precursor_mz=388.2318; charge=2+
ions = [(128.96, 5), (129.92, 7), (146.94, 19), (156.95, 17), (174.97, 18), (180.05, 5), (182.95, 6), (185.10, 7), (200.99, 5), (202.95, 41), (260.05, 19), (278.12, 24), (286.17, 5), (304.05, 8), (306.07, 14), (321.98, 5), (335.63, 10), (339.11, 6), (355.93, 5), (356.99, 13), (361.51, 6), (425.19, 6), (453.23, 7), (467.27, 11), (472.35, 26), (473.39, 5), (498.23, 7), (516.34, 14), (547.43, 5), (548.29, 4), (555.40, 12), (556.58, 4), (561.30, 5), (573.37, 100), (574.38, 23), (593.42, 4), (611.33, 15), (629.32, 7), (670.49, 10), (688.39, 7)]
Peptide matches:
- SDTVLLK 99%
Modified residues: none; Mass error: +0.4 ppm; Intensity explained: 70%; Backbone bonds with an ion: 5 of 6; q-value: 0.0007; Protein: CRAL-TRIO domain-containing protein (CFC21_007516, A0A9R1DEE9); Residues: 280-286; Observed mass: 774.449 Da
What each peak is: 573.37 is y5 | 202.95 is b2 | 472.35 is y4 | 278.12 is y5-18^2+ | 574.38 is y5 M+1 | 146.94 is y1 | 260.05 is y2 | 174.97 is a2 | 611.33 is b6-18 | 516.34 is b5 | 555.40 is y5-18 | 304.05 is b3 | 185.10 is b2-18 | 629.32 is b6 | 688.39 is y6 | 498.23 is b5-18 | 286.17 is b3-18 | 473.39 is y4 M+1 | 556.58 is y5-18 M+1

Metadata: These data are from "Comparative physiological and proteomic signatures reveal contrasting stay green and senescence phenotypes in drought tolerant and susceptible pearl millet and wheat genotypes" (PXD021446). The study covers Triticum aestivum and [Pennisetum] glaucum subsp. monodii. Comparative physiological and proteomic study of drought stress responses in drought-tolerant and susceptible genotypes of pearl millet (843-22B, ICTP8203) and wheat (White Fife, TRI 5630). Roots, leaves and seeds were collected from well-watered control and drought-stressed plants with four biological replicates per condition to define stay-green and senescence proteome signatures. SDS/phenol protein extraction, SDS-PAGE pre-fractionation, in-gel trypsin digestion; 1 µg peptides on EASY-Spray C18 50 cm column, 90 min gradient, nESI-MS/MS on LTQ Orbitrap Elite, top-20 CID data-dependent acquisition; NSAF label-free quantification. Sample details: extract: total protein, SDS-PAGE pre-fractionated, in-gel tryptic digest. For digestion, trypsin was used. Spectra from LTQ Orbitrap Elite, fragmentation method CID. Fragment tolerance: 0.5 m/z.